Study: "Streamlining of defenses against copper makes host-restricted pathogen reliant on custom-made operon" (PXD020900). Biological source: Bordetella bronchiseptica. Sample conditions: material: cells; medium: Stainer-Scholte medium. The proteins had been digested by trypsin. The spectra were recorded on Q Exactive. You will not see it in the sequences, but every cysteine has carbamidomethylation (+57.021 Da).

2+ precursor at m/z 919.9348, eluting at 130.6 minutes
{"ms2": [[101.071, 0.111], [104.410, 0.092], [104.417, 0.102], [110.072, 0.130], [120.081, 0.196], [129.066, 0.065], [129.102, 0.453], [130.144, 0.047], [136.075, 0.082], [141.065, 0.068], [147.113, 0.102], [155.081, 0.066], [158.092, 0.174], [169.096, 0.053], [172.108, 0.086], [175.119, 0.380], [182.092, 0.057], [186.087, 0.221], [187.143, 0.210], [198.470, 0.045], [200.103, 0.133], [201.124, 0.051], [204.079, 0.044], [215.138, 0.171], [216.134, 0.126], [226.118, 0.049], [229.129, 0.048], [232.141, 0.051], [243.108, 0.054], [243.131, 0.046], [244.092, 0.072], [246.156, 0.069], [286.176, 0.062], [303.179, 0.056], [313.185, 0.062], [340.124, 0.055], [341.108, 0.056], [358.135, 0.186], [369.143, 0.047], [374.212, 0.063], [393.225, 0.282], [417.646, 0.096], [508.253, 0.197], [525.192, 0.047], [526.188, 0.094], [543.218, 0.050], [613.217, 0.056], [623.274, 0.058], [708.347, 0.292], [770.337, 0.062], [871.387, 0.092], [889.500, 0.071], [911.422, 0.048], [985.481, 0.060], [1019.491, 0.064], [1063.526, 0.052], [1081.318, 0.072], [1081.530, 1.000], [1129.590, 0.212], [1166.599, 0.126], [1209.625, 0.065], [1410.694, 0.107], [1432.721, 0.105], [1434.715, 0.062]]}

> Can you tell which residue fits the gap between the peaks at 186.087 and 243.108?
The gap amounts to 57.021; the matching residue is glycine (G) at residue mass 57.021.

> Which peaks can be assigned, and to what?
175.12 = y1 +R | 246.16 = y2 +A | 393.23 = y3 +F | 508.25 = y4 +D | 623.27 = y5 +D | 871.39 = y7 +TF | 1081.53 = y9 +PI | 1209.63 = y10 +K | 1410.69 = y13 +GGS | 186.09 = b2 +NA | 243.11 = b3 +G | 358.14 = b4 +D | 543.22 = b7 +AGG | 229.13 = y2-NH3 | 1063.53 = y9-H2O | 340.12 = b4-H2O | 341.11 = b4-NH3 | 526.19 = b7-NH3 | 613.22 = b8-NH3 | 158.09 = a2 | 911.42 = prec-NH3^2 | 101.07 = internal AG-CO | 129.07 = internal AG | 187.14 = internal IT-CO | 215.14 = internal IT | 216.13 = internal SK | 244.09 = internal AGD | 313.19 = internal SKP | 120.08 = F immonium

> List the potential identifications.
* NAGDAGGSKPITFDDFAR, 0.99

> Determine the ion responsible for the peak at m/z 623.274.
m/z: 623.274 | Ion: y5 | Description: the last 5 residues (DDFAR), charge 1+

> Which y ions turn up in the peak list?
y1, y2, y3, y4, y5, y7, y9, y10 and y13.